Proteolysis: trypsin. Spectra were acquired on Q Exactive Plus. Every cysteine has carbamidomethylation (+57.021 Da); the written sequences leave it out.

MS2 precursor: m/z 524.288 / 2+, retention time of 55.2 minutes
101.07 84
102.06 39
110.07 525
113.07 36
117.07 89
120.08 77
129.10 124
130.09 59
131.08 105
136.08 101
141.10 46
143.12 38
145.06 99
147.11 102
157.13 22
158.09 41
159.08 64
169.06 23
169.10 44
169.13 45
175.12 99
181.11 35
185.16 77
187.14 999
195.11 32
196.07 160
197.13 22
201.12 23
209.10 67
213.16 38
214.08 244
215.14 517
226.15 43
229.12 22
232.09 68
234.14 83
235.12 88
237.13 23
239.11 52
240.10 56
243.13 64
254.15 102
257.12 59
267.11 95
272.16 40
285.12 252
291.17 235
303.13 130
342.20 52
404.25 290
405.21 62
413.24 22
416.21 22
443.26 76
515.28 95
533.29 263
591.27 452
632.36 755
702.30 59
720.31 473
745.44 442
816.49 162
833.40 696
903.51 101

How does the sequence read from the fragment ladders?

Precursor: m/z 524.288; charge: 2+; neutral mass: 1046.561 Da.

We read the y series from the C-terminus, starting from water plus a proton (19.018):
y1 147.11: +128.09 = K
y2 234.14: +87.03 = S
y3 291.17: +57.03 = G
y4 404.25: +113.08 = L/I
y5 533.29: +129.04 = E
y6 632.36: +99.07 = V
y7 745.44: +113.08 = L/I
y8 816.49: +71.05 = A
y9 903.51: +87.02 = S
MH+ - last y ion: 144.06 = possibly G + S

For the b series, read from the N-terminus and start from a proton (1.007):
b2 145.06: +144.05 = possibly G + S
b3 232.09: +87.03 = S
b4 303.13: +71.04 = A
b5 416.21: +113.08 = L/I
b6 515.28: +99.07 = V

These steps get as far as [144.05 Da]SALVELGSK, leaving the gaps open. Leu and Ile weigh the same, so both are written L.

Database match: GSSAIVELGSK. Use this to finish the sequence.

GS accounts for the 144.05 gap (calc. 144.053).
Peptide mass: 1046.561 Da (calculated).

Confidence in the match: firm
Fragment matches:
m/z 147.11: y1
m/z 234.14: y2
m/z 291.17: y3
m/z 404.25: y4
m/z 533.29: y5
m/z 632.36: y6
m/z 745.44: y7
m/z 816.49: y8
m/z 903.51: y9
m/z 145.06: b2
m/z 232.09: b3
m/z 303.13: b4
m/z 416.21: b5
m/z 515.28: b6
m/z 129.10: y1-H2O
m/z 130.09: y1-NH3
m/z 443.26: y9-H2O(2+)
m/z 214.08: b3-H2O
m/z 285.12: b4-H2O
m/z 117.07: a2
m/z 254.15: internal-SAI-H2O
m/z 272.16: internal-SAI
m/z 342.20: internal-IVE
m/z 413.24: internal-AIVE
m/z 102.06: Imm-E